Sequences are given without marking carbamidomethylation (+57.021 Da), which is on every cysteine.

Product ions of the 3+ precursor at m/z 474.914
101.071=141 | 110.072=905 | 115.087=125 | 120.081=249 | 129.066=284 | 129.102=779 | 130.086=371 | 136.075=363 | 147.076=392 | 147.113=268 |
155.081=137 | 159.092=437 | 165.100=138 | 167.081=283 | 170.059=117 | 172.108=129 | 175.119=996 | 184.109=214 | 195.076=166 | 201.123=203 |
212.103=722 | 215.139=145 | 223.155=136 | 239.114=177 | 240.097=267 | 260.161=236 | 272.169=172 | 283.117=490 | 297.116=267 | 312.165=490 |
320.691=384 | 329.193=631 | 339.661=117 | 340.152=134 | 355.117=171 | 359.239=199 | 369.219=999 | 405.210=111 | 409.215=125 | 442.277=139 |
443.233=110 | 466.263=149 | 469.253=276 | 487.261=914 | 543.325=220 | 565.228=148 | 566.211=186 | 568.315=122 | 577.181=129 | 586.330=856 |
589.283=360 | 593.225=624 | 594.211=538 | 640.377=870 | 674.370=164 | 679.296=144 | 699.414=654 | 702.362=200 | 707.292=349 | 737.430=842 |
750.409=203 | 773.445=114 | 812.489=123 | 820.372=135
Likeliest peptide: QQGCHILVGTPGR [confident]
Elemental formula: C59H99N21O18S
Calculated mass: 1421.7198 Da
Bond coverage: 5 of 12
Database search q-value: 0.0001
Protein match: ATP-dependent RNA helicase cyt-19, mitochondrial (cyt-19, Q1K8F7)
Protein positions: 206-218
Measured neutral mass: 1421.720 Da
Annotated peaks:
101.07 a1
110.07 Imm-H
155.08 internal-PG
165.10 y3^2+
175.12 y1
239.11 b2-18
240.10 b2-17
297.12 b3-17
312.17 y3-17
329.19 y3
355.12 internal-GCH
469.25 y5-18
487.26 y5
568.32 y6-18
586.33 y6
593.23 b5-18
594.21 b5-17
699.41 y7
707.29 b6-17
820.37 b7-17

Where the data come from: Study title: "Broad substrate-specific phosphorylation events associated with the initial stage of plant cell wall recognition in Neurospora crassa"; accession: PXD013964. The sample originates from Neurospora crassa. Sample details: strain: FGSC 2489; genotype: wild type; medium: Vogel's salts, pre-grown on 2% sucrose; treatment: glucomannodextrins; dose: 2 mM; time: 2 minute. Cleavage enzyme: trypsin. Instrument = Q Exactive.